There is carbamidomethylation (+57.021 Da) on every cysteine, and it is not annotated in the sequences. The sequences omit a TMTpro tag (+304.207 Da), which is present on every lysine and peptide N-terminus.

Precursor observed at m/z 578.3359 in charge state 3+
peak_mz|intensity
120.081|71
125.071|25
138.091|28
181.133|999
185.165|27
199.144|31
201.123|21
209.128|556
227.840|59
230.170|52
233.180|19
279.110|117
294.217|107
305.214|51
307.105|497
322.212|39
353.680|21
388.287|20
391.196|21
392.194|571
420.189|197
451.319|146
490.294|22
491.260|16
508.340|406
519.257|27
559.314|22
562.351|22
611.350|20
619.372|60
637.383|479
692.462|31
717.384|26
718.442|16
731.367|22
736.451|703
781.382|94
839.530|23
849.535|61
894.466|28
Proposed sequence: ANSM[Oxidation]GLFLQK (very likely, 90%)
Modifications: oxidation on M4
Error: +1.2 ppm
Backbone bonds with an ion: 5 of 9
Taxon: Homo sapiens
Neutral mass: 1731.986 Da
Interpreted peaks:
451.32  y1
692.46  y3
839.53  y4
490.29  b2
781.38  b5
894.47  b6
562.35  y2-17
559.31  b3-18
717.38  b5-64
120.08  F immonium
305.21  intact tag

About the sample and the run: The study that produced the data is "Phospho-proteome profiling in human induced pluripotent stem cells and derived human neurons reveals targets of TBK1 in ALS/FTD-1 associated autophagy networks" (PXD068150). The sample comes from Homo sapiens. Sample details: method: TMTpro 18-plex, Orbitrap HCD MS2. Cleaved with trypsin. Fragmentation type: HCD.